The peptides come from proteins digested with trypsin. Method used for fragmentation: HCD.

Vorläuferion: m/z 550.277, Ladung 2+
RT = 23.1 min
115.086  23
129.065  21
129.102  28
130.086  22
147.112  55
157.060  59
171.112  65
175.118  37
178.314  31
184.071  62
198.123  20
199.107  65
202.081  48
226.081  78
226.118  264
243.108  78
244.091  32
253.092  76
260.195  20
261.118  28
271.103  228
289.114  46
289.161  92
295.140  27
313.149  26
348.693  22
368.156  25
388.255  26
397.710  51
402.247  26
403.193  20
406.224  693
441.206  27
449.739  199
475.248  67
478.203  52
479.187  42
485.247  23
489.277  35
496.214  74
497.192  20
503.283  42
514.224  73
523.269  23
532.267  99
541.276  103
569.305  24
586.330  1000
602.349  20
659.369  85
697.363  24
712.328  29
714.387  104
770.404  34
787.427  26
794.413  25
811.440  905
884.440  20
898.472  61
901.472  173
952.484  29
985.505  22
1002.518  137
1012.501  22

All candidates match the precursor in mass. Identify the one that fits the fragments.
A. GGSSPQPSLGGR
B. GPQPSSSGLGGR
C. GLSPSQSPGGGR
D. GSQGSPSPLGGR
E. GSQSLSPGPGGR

A, peptide GGSSPQPSLGGR. Matched b and y ions stand at 14 for A, 3 for B, 3 for C, 6 for D and 2 for E.

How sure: confident, 99%
Identified fragments:
mz,ion
171.112,int LG
175.118,y1
184.071,b3-H2O
198.123,int PQ-CO
202.081,b3
226.118,int PQ
261.118,a4
271.103,b4-H2O
289.114,b4
289.161,y3
295.140,int SPQ-H2O
313.149,int SPQ
348.693,y7-H2O^2
368.156,b5-H2O
397.710,y8-NH3^2
402.247,y4
406.224,y8^2
449.739,y9^2
489.277,y5
496.214,b6-H2O
514.224,b6
541.276,precursor-H2O^2
569.305,y6-NH3
586.330,y6
697.363,y7-NH3
714.387,y7
794.413,y8-NH3
811.440,y8
898.472,y9
985.505,y10